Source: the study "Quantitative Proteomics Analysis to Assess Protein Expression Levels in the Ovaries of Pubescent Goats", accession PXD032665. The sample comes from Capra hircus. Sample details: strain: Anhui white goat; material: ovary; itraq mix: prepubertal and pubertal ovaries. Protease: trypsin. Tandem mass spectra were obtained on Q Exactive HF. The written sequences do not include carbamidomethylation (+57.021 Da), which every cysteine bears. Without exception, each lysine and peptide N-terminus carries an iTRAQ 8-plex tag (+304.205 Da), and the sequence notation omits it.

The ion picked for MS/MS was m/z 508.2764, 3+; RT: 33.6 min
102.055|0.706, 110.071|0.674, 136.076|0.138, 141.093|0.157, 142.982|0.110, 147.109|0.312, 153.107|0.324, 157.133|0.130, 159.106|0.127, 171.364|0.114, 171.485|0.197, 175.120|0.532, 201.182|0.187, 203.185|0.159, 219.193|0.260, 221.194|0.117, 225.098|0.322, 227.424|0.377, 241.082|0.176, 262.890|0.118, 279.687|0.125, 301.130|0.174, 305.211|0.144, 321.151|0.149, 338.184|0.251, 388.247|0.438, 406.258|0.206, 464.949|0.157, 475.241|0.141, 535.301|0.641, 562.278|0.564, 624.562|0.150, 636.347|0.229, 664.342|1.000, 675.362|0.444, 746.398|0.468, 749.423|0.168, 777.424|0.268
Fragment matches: y1 at 175.120 | y2 at 338.184 | y3 at 475.241 | y4 at 562.278 | y5 at 675.362 | y6 at 746.398 | b1 at 406.258 | b2 at 535.301 | b3 at 664.342 | b4 at 777.424 | y2-NH3 at 321.151 | a3 at 636.347 | SH internal at 225.098 | HY internal at 301.130 | immonium E at 102.055 | immonium H at 110.071 | immonium Y at 136.076 | cleaved tag at 305.211
Best match: TEELALSHYR (99%)
Molecular formula: C60[13C]7H107N18[15N]O21
Matched intensity: 64%
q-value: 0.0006
Observed mass: 1521.807 Da
Stretches of unproven order: none